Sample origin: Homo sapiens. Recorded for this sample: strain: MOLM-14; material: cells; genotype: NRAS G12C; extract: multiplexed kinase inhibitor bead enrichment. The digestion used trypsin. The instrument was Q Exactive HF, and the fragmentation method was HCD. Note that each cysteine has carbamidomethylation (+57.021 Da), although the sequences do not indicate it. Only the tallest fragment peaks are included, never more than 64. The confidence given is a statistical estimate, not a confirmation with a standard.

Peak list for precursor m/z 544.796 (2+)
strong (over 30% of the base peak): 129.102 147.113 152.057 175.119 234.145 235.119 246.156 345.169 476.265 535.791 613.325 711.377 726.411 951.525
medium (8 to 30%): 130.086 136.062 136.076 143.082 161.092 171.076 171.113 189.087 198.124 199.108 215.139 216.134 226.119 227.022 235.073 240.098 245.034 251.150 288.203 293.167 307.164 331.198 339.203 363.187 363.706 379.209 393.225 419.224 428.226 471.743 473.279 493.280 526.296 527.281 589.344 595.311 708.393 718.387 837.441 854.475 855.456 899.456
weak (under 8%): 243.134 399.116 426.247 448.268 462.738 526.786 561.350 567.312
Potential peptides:
  HPQLHIESK | 99%
Modified residues: none
Molecular formula: C48H77N15O14
Explained intensity: 68%
Cleavages seen: 7 of 8
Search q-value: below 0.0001
Order taken from the database: Q3-L4
Matched peaks: b4 (476.265); y2 (234.145); y1-H2O (129.102); y8 (951.525); b2 (235.119); b5 (613.325); y1 (147.113); b3-H2O (345.169); prec-H2O++ (535.791); b6 (726.411); b5++ (307.164); b7-H2O (837.441); y1-NH3 (130.086); int. PQ (226.119); y2-H2O (216.134); int. PQLHIE (718.387); int. PQLHI (589.344); y3 (363.187); b5-H2O (595.311); y7 (854.475); b7++ (428.226); int. LH (251.150); b7 (855.456); b6-H2O (708.393); int. QLH (379.209); int. PQ-CO (198.124); b6++ (363.706); b8++ (471.743); int. IE-CO (215.139); b7-H2O++ (419.224); int. LHIE (493.280); int. PQL (339.203); a4 (448.268); int. IE (243.134); b8-H2O++ (462.738)